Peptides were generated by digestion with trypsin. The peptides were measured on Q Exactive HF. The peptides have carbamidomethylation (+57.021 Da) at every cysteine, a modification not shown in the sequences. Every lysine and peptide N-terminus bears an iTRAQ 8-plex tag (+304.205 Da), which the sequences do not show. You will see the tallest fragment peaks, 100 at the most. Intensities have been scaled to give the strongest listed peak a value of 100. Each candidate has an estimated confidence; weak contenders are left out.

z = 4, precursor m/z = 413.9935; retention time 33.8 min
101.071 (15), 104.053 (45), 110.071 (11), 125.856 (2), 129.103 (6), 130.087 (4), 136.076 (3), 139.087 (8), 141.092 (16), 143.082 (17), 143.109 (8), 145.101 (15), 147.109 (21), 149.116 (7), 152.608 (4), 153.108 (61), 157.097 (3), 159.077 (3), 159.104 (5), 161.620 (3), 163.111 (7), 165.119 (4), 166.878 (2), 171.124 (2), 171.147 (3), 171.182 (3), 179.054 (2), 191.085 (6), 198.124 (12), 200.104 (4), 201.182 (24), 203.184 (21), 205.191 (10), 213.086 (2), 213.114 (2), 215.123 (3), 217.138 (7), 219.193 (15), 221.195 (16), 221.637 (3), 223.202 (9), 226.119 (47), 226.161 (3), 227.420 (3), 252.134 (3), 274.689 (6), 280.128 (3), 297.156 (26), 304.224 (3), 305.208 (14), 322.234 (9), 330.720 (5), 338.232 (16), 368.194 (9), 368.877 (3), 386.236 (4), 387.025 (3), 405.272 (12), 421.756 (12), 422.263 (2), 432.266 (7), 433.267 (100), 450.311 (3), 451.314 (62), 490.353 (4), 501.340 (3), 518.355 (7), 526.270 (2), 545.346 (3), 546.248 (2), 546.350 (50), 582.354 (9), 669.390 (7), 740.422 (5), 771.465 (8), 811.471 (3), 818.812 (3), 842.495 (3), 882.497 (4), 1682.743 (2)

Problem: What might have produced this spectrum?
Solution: QIPQAAASMK
Estimated confidence: 99%
Not ruled out: none

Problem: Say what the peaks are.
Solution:
mz,ion
101.07,imm Q
104.05,imm M
226.16,y1 2+
297.16,internal PQA
305.21,whole tag
405.27,a1
433.27,b1
451.31,y1
518.36,a2
546.35,b2
582.35,y2
669.39,y3
740.42,y4
771.47,b4
842.50,b5
882.50,y6

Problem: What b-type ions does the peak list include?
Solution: b1, b2, b4 and b5.

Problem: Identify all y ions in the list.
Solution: y1, y2, y3, y4 and y6.